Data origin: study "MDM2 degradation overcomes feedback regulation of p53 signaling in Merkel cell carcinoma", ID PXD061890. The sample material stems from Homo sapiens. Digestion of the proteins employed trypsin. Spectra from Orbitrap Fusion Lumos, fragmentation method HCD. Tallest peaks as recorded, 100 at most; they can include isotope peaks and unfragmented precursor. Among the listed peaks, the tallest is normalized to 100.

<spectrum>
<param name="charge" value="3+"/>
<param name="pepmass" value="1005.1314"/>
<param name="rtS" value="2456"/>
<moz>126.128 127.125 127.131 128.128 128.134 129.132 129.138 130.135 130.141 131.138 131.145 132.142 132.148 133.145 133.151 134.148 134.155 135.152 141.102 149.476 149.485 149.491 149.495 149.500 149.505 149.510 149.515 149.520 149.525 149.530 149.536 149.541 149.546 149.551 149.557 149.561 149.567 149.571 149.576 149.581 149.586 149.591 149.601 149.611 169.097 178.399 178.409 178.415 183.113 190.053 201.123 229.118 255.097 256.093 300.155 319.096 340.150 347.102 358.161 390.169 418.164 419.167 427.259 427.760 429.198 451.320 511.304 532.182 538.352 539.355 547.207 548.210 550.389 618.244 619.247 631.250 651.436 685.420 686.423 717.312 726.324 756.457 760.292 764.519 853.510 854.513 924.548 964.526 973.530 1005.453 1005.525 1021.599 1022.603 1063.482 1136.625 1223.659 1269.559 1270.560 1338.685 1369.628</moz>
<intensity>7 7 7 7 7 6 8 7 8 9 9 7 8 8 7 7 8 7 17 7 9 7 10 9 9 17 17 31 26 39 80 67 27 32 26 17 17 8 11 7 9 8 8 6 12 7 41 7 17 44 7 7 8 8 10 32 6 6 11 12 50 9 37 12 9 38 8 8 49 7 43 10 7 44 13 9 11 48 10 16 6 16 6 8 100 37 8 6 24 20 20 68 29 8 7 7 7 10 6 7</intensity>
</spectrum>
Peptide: (+42.01)-M(+15.99)EVEAVC(+57.02)GGAGEVEAQDSDPAPAFSK(+304.21) [0.99]
Modifications: acetylation on the N-terminus, oxidation on M1, carbamidomethylation on C7 and a TMTpro tag on K26
Monoisotopic mass: 3012.3653 Da
Matched intensity: 57%
Cleavages seen: 16 of 25
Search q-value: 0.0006
Protein: Replication factor C subunit 2 (RFC2, P35250)
Protein positions: 1-26
Protein's organism: Homo sapiens
What each peak is: 451.320 [y1+], 538.352 [y2+], 685.420 [y3+], 756.457 [y4+], 853.510 [y5+], 427.259 [y5++], 924.548 [y6+], 1021.599 [y7+], 511.304 [y7++], 1136.625 [y8+], 1223.659 [y9+], 1338.685 [y10+], 190.053 [b1+], 319.096 [b2+], 418.164 [b3+], 547.207 [b4+], 618.244 [b5+], 717.312 [b6+], 255.097 [b2-CH4SO+], 390.169 [a3+], 141.102 [int PA-CO], 169.097 [int PA], 201.123 [int EV-CO], 229.118 [int EV], 300.155 [int VEA], 340.150 [int EVE-H2O], 358.161 [int EVE], 429.198 [int EVEA], 126.128 [reporter], 127.125 [reporter], 127.131 [reporter], 128.128 [reporter], 128.134 [reporter], 129.132 [reporter], 129.138 [reporter], 130.135 [reporter], 130.141 [reporter], 131.138 [reporter], 131.145 [reporter], 132.142 [reporter], 132.148 [reporter], 133.145 [reporter], 133.151 [reporter], 134.148 [reporter], 134.155 [reporter], 135.152 [reporter], 419.167 [b3+ isotope], 427.760 [y5++ isotope], 539.355 [y2+ isotope], 548.210 [b4+ isotope], 619.247 [b5+ isotope], 686.423 [y3+ isotope], 854.513 [y5+ isotope], 1022.603 [y7+ isotope]